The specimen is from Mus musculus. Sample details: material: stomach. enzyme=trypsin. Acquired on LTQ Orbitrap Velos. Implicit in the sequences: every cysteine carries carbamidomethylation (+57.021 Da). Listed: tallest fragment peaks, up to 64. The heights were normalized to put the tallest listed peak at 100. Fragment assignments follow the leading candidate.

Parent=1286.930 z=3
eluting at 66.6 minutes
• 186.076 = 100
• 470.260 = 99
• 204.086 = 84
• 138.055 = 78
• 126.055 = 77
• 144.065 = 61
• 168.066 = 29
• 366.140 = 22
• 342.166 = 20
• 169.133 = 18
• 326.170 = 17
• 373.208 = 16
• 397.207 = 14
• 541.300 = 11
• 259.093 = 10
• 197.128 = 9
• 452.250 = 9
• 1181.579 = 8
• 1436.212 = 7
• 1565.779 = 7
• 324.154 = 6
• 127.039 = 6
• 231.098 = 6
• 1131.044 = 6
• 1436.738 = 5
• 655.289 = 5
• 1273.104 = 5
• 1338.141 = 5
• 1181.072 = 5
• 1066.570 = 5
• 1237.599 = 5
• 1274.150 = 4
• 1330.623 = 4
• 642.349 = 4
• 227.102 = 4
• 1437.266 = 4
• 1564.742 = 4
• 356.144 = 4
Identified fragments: none
Likeliest peptide: none found